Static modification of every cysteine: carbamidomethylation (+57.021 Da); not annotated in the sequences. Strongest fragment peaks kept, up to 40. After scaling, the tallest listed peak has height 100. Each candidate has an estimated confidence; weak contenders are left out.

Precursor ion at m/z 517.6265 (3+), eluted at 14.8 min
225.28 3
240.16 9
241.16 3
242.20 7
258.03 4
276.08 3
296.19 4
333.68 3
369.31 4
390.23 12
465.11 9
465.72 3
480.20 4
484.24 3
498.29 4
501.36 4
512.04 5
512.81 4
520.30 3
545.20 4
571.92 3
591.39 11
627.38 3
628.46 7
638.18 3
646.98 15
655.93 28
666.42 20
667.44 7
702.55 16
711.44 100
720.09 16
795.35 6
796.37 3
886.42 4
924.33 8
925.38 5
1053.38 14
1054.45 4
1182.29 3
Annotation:
296.19 → b3
390.23 → b8^2
465.11 → y13^3
480.20 → b5
545.20 → y5
571.92 → y11^2
628.46 → y12^2
702.55 → b14^2
886.42 → y8
Proposed sequence: TGHLAANNVKVEVAK
Estimated probability: 99%
Chemical formula: C67H115N21O21
Bond coverage: 8 of 14
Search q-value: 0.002
Neutral mass: 1549.858 Da

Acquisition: The sample comes from Caenorhabditis elegans. The sample: strain: N2; genotype: wild type; material: whole worms; time: young adult; extract: amyloid enrichment (water-recovered, NaCl-precipitated insoluble fraction). Digestion of the proteins employed trypsin. Acquisition: HCD on Orbitrap Fusion Lumos. Fragments were measured at unit resolution, so match them within 0.5 m/z.